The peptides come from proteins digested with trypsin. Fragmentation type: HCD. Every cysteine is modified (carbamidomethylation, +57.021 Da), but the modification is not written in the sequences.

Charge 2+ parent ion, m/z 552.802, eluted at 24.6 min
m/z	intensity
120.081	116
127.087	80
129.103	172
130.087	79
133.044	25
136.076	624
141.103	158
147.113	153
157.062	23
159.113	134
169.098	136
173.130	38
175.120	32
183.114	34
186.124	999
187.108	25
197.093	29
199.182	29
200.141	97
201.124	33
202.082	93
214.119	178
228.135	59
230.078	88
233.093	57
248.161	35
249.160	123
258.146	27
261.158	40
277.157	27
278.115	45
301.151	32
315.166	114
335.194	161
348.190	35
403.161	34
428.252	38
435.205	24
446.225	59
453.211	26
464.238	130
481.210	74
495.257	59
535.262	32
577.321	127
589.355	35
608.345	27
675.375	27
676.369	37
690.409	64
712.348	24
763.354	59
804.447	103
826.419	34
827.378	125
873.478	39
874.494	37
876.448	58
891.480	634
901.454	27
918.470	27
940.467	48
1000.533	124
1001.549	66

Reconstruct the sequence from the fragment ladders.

The neutral mass of the precursor (m/z 552.802, 2+) is 1103.589 Da.

Here is the y series, read from the C-terminus and starting from water plus a proton (19.018):
y1 147.113: +128.095 = K
y2 248.161: +101.048 = T
y3 335.194: +87.033 = S
y4 464.238: +129.044 = E
y5 577.321: +113.083 = L/I
y6 690.409: +113.088 = L/I
y7 804.447: +114.038 = N
y8 891.480: +87.033 = S
What remains between the final y ion and the whole peptide (MH+)? 213.12 = a gap (could be G + R, or N + V, in either order)

Reading the b ions from the N-terminus, with a proton (1.007) as the start:
b2 214.119: +213.112 = a gap (could be G + R, or N + V, in either order)
b3 301.151: +87.032 = S

Together the steps give {213.112}SNLLESTK, with each open stretch written as its mass. L is written for L/I.

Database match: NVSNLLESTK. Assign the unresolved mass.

213.112: NV, 213.111 by calculation
Its calculated mass is 1103.582 Da, and the precursor gives 1103.589.

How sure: very high
Assigned peaks: 129.10 y1-H2O; 130.09 y1-NH3; 147.11 y1; 159.11 internal-VS-CO; 169.10 internal-VS-H2O; 186.12 a2; 187.11 internal-VS; 197.09 b2-NH3; 200.14 internal-NL-CO; 202.08 internal-SN; 214.12 b2; 228.14 internal-NL; 248.16 y2; 301.15 b3; 315.17 internal-SNL; 335.19 y3; 428.25 internal-SNLL; 446.23 y4-H2O; 464.24 y4; 577.32 y5; 690.41 y6; 804.45 y7; 873.48 y8-H2O; 891.48 y8; 940.47 b9-H2O